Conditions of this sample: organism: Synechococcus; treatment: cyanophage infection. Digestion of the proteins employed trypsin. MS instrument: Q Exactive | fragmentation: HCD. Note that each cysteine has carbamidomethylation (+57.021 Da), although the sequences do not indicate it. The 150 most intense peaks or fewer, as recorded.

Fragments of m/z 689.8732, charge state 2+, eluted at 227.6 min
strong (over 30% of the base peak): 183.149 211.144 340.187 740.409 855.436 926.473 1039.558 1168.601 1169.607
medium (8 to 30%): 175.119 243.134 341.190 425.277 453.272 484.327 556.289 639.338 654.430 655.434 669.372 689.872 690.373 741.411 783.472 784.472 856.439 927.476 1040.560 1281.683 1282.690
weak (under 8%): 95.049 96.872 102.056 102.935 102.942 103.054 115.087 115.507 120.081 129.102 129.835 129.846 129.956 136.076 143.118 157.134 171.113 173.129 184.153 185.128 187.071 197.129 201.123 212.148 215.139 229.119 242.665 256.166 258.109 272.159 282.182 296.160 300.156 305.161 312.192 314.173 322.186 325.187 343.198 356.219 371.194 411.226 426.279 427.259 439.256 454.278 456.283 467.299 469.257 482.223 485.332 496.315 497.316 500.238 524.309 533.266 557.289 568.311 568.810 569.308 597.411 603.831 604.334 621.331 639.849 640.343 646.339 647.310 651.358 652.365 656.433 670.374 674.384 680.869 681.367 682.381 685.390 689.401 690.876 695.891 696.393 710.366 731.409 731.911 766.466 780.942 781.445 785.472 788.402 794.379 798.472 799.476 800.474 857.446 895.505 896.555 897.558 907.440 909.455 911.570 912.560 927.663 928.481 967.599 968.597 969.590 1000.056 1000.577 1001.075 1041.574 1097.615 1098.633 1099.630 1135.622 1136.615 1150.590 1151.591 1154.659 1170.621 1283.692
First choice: PLEIADALSFFR
Confidence: 0.99
Molecular formula: C65H99N15O18
Bonds covered: 11 of 11
Residues whose order the peaks leave open: none
Peak labels: y1 175.119, y2 322.186, y3 469.257, y4 556.289, y5 669.372, y6 740.409, y7 855.436, y8 926.473, y9 1039.558, y10 1168.601, y11 1281.683, b2 211.144, b3 340.187, b4 453.272, b5 524.309, b6 639.338, b7 710.366, y2-NH3 305.161, y5-H2O 651.358, y8-NH3 909.455, y10-H2O 1150.590, b6-H2O 621.331, a2 183.149, a3 312.192, a4 425.277, a5 496.315, a7 682.381, p-H2O++ 680.869, p++ 689.872, int(IA-CO) 157.134, int(LS-CO) 173.129, int(IA) 185.128, int(AD) 187.071, int(LS) 201.123, int(LE-CO) 215.139, int(LE) 243.134, int(ADA) 258.109, int(ALS) 272.159, int(EIA-H2O) 296.160, int(IAD) 300.156, int(EIA) 314.173, int(LEI) 356.219, int(IADA) 371.194, int(LEIA) 427.259, immonium E 102.056, immonium F 120.081, a2 isotope 184.153, b2 isotope 212.148, b3 isotope 341.190, a4 isotope 426.279, b4 isotope 454.278, a5 isotope 497.316, y4 isotope 557.289, b6 isotope 640.343, y5-H2O isotope 652.365, y5 isotope 670.374, p-H2O++ isotope 681.367, p++ isotope 690.373, p++ 2nd isotope 690.876, y6 isotope 741.411, y7 isotope 856.439, y7 2nd isotope 857.446, y8 isotope 927.476, y8 2nd isotope 928.481, y9 isotope 1040.560, y10-H2O isotope 1151.591, y10 isotope 1169.607, y11 isotope 1282.690, y11 2nd isotope 1283.692